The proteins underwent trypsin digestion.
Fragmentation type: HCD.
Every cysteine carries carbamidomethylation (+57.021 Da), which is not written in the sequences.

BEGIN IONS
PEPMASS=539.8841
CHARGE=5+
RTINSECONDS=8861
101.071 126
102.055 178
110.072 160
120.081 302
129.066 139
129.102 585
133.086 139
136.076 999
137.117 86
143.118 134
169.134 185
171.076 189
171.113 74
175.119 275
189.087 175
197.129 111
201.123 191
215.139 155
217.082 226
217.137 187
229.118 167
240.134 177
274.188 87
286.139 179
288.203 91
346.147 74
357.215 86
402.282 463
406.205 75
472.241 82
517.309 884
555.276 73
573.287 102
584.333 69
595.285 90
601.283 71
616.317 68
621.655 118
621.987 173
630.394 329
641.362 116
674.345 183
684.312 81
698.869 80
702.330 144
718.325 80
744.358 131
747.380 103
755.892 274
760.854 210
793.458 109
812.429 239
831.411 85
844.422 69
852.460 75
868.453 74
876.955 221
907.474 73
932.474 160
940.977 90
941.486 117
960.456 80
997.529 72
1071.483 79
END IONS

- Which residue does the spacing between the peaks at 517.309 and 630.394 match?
  A residue mass of 113.084, that of leucine or isoleucine (L/I), matches the observed gap of 113.085.

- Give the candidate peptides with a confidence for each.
  TN(deam)EKVELQELNDRFANYIDKVR
Certainty: 0.99
Not ruled out: none found

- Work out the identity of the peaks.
  - imm(Q), 101.071
- imm(E), 102.055
- imm(F), 120.081
- imm(Y), 136.076
- y_1, 175.119
- a_2, 189.087
- internal VE-CO, 201.123
- b_2, 217.082
- internal VE, 229.118
- y_2, 274.188
- internal EKV, 357.215
- y_3, 402.282
- b_8++, 472.241
- y_4, 517.309
- b_5-H2O, 555.276
- b_5, 573.287
- y_5, 630.394
- y_10++, 641.362
- y_11++, 698.869
- b_6, 702.330
- y_12-NH3++, 747.380
- y_12++, 755.892
- y_6, 793.458
- y_13++, 812.429
- y_14++, 876.955
- y_15-NH3++, 932.474
- y_15++, 940.977
- y_15++ 13C, 941.486
- y_16++, 997.529

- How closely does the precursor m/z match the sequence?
  A theoretical m/z of 539.8795 puts the error at +8.4 ppm.

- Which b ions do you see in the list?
  b2, b5, b6 and b8.

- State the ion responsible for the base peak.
  That peak, m/z 136.076, is imm(Y): the immonium ion of tyrosine.